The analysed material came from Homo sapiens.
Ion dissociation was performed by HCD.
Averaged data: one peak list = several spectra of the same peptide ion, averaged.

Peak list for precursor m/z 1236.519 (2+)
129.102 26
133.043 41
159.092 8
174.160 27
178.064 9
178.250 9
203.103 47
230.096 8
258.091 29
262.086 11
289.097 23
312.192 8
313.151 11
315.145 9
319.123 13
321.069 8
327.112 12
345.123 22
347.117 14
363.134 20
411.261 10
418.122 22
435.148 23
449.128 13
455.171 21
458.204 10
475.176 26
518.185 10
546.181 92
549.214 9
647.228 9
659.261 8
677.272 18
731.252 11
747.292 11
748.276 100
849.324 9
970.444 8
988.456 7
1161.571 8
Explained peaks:
immonium C(cam) 133.043
immonium W 159.092
b2 203.103
int PTI 312.192
y3-H2O 313.151
b3-H2O 345.123
b3 363.134
int PTIV 411.261
int PC[+57.0215]C[+57.0215] 418.122
int C[+57.0215]C[+57.0215]Q 449.128
int C[+57.0215]WQ 475.176
int PC[+57.0215]C[+57.0215]Q 546.181
b4 549.214
b5-H2O 659.261
b5 677.272
y6-NH3 731.252
y6 748.276
y7 849.324
b8-H2O 970.444
b8 988.456
Likeliest peptide: TTC[+57.0215]WQPTIVTTC[+57.0215]SSTPC[+57.0215]C[+57.0215]QPS
Match probability: 0.90
Modified residues: carbamidomethylation on C3, carbamidomethylation on C12, carbamidomethylation on C17 and carbamidomethylation on C18
Calculated monoisotopic mass: 2471.0226 Da
Share of listed intensity explained: 63%
Bond coverage: 7 of 20
Protein match: Keratin-associated protein 9-6 (KRTAP9-6, A8MVA2)
Protein positions: 21-41
Species: Homo sapiens
Order not shown by the fragments: P6-I8, V9-S14, P16-S21